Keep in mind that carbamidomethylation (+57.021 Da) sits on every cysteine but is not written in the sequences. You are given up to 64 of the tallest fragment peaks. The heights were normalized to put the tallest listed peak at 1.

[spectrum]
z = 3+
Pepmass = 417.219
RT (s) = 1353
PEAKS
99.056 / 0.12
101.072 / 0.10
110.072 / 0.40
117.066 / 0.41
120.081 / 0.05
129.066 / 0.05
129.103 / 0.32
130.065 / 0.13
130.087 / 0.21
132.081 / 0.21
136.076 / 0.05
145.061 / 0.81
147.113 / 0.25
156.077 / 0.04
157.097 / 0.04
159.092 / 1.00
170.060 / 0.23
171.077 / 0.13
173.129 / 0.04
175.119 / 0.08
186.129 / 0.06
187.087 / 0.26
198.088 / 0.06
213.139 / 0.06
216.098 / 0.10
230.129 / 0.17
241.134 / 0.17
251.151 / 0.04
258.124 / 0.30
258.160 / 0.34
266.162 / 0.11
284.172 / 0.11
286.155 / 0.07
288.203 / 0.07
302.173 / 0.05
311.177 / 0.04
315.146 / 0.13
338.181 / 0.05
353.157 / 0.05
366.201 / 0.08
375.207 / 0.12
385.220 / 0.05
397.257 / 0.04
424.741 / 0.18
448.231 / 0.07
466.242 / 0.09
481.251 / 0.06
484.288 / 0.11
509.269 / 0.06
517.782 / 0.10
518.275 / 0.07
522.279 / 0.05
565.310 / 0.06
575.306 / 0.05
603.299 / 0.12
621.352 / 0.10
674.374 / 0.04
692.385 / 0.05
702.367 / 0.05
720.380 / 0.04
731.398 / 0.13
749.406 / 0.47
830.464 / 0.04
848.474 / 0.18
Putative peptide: SGAWVGAHSLHK (99%)
Formula: C56H84N18O15
Intensity explained: 74%
Bonds covered: 10 of 11
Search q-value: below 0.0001
Protein's organism: Dicentrarchus labrax
Peak assignments: 101.07 is internal-GA-CO, 110.07 is imm H, 117.07 is a(2), 129.07 is internal-GA, 129.10 is y(1)-H2O, 130.09 is y(1)-NH3, 145.06 is b(2), 147.11 is y(1), 157.10 is internal-VG, 159.09 is imm W, 198.09 is b(3)-H2O, 216.10 is b(3), 230.13 is internal-AW-CO, 251.15 is internal-LH, 258.12 is internal-AW, 258.16 is internal-WV-CO, 266.16 is y(2)-H2O, 284.17 is y(2), 286.16 is internal-WV, 302.17 is y(5)-H2O++, 311.18 is y(5)++, 315.15 is internal-GAW, 338.18 is y(6)-NH3++, 353.16 is internal-GAHS, 366.20 is y(7)-H2O++, 375.21 is y(7)++, 397.26 is y(3), 424.74 is y(8)++, 484.29 is y(4), 509.27 is y(9)-NH3++, 517.78 is y(9)++, 621.35 is y(5), 674.37 is y(6)-H2O, 692.39 is y(6), 731.40 is y(7)-H2O, 749.41 is y(7), 830.46 is y(8)-H2O, 848.47 is y(8)

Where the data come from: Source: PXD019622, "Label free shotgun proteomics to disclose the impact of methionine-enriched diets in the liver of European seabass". Organism(s): Dicentrarchus labrax. Sample conditions: material: liver; time: 85 days of feeding. Cleavage enzyme: trypsin. Mass spectrometer used: Q Exactive.